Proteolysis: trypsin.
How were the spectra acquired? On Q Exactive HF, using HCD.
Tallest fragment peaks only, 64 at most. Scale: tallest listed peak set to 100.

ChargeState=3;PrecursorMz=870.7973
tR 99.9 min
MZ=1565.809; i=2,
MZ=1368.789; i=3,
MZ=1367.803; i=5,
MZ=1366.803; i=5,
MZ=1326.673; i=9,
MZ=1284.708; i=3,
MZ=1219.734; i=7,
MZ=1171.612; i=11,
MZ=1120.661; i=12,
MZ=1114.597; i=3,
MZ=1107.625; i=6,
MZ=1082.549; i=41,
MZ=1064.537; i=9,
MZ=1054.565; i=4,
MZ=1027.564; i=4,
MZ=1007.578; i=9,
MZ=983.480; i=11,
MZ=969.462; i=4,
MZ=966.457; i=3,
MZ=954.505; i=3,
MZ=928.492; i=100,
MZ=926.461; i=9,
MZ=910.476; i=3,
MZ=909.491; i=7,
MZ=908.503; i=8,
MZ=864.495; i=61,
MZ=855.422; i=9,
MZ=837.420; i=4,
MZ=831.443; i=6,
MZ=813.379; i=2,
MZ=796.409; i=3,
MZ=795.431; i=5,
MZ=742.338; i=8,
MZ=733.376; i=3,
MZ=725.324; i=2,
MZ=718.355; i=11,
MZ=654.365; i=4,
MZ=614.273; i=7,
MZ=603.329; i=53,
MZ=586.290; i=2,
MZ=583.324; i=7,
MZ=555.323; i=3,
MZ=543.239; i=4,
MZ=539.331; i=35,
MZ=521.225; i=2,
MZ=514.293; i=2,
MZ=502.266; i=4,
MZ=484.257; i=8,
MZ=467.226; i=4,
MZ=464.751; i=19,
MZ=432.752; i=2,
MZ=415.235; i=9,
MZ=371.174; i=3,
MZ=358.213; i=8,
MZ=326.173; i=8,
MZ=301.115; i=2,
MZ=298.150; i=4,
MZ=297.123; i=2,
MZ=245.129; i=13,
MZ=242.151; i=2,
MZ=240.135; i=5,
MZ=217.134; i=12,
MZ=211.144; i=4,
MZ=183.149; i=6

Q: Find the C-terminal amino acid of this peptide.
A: Arginine, R.

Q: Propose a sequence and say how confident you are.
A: GGGEELAQLAGVPFLGSVPLDPALM[+15.9949]R (0.99)

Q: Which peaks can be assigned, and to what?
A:
  183.149 PL-CO internal
  211.144 PL internal
  242.151 QL internal
  245.129 y(4)-NH3++
  301.115 b(4)
  326.173 PLD internal
  358.213 PFL internal
  415.235 PFLG internal
  432.752 y(8)-CH4SO++
  464.751 y(8)++
  502.266 PFLGS internal
  539.331 y(5)-CH4SO
  543.239 b(6)
  603.329 y(5)
  614.273 b(7)
  718.355 y(6)
  742.338 b(8)
  831.443 y(7)
  837.420 b(9)-H2O
  855.422 b(9)
  864.495 y(8)-CH4SO
  910.476 y(8)-H2O
  926.461 b(10)
  928.492 y(8)
  966.457 b(11)-NH3
  983.480 b(11)
  1027.564 y(9)
  1064.537 b(12)-H2O
  1082.549 b(12)
  1114.597 y(10)
  1171.612 y(11)
  1284.708 y(12)
  1326.673 b(14)
  1565.809 b(17)-H2O

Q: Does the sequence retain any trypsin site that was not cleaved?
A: Count: 0.

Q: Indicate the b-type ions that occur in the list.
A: b4, b6, b7, b8, b9, b10, b11, b12 and b14.

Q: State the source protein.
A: Cytosolic Fe-S cluster assembly factor NUBP2 (NUBP2, Q9Y5Y2), residues 209 to 234.

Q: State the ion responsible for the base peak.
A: m/z: 928.492 | Ion: y(8) | Description: the last 8 residues (PLDPALMR), charge 1+